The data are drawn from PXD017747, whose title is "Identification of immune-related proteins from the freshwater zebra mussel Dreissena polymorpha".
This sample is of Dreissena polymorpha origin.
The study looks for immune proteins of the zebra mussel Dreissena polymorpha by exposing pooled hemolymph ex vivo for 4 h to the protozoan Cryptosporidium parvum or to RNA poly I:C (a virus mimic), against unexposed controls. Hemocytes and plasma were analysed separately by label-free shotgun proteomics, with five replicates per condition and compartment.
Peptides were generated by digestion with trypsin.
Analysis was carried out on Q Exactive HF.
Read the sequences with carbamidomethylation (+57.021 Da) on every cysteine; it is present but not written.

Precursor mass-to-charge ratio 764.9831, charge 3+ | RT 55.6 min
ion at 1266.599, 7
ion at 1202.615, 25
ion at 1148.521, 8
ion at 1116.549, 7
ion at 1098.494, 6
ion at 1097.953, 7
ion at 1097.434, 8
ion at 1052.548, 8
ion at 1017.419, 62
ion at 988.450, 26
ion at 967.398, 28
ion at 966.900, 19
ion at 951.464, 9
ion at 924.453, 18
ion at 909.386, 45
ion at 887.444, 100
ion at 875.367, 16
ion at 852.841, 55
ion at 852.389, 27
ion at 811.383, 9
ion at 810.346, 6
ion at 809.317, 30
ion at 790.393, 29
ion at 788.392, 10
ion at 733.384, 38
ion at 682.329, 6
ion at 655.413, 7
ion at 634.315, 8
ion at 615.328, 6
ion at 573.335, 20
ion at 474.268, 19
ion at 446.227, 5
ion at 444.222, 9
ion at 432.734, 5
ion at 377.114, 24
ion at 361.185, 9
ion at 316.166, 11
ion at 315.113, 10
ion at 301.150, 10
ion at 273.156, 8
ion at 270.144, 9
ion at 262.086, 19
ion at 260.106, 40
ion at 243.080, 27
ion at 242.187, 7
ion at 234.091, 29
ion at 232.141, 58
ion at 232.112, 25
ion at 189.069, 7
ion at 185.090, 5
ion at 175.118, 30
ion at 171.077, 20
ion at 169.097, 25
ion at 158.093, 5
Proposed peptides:
1. VCTDLSGCTETCPGCVIEGR + a sodium ion in place of a proton (+21.982 Da) (site open) 90%
Protein match: Uncharacterized protein (DPMN_031324, A0A9D4RH80)
Labelled peaks: y1-NH3 = 158.093; y1 = 175.118; a2 = 232.112; y2 = 232.141; int. CT-CO = 234.091; b2 = 260.106; int. CT = 262.086; int. CPG = 315.113; y3 = 361.185; int. CTD = 377.114; y8^2 = 444.222; y4 = 474.268; y5 = 573.335; y7 = 790.393; y14^2 = 809.317; y15^2 = 852.841; y8 = 887.444; y16^2 = 909.386; y17^2 = 966.900; y17^2 iso1 = 967.398; y18^2 = 1017.419; y19^2 = 1097.434; y10 = 1148.521